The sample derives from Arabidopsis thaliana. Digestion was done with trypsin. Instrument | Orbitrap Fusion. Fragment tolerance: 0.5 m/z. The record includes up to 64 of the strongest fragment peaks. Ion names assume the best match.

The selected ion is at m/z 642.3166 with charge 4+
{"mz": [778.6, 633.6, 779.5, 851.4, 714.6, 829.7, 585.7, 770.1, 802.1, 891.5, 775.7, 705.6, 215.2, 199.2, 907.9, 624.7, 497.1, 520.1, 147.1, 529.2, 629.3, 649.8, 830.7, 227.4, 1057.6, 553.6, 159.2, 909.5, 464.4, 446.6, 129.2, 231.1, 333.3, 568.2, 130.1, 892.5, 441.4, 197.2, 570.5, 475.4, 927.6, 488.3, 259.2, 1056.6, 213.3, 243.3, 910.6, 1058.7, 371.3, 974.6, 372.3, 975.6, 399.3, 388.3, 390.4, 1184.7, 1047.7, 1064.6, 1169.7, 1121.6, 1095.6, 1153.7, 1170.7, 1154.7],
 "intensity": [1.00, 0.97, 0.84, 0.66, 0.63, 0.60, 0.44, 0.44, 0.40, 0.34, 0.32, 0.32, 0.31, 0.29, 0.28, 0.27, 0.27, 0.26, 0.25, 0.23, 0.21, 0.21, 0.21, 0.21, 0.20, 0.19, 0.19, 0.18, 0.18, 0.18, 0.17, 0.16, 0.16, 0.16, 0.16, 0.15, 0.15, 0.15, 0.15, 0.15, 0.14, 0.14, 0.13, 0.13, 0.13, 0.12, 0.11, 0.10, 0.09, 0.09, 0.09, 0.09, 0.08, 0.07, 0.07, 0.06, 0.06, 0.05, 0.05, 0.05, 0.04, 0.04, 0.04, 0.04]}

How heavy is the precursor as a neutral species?
2565.237 Da, i.e. (m/z − 1.00728) × 4.

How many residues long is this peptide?
Its length is 23 residues.

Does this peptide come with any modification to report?
No modifications to list.

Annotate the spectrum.
147.1 y1 +K | 333.3 y2 +W | 475.4 y4 +AA | 927.6 y8 | 464.4 y8^2 | 1056.6 y9 +E | 1169.7 y10 +L | 649.8 y11^2 +E | 714.6 y12^2 +E | 778.6 y13^2 +E | 829.7 y14^2 +T | 553.6 y14^3 | 629.3 y16^3 +NL | 775.7 y21^3 | 243.3 b2 +EL | 570.5 b11^2 | 129.2 y1-H2O | 1153.7 y21-H2O^2 | 891.5 b9-H2O | 1121.6 b11-H2O | 215.2 a2 | 909.5 b9 or y8-H2O | 159.2 imm. W | 892.5 b9-H2O M+1 | 1170.7 y10 M+1

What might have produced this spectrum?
{"ELGTHGSNLTEEELETHTIAAWK": "secure, 99%"}

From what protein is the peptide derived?
Sucrose nonfermenting 4-like protein (SNF4, Q944A6), residues 221 to 243 (other genes whose proteins hold it: 2).

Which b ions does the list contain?
b2 and b11.

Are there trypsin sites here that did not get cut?
None.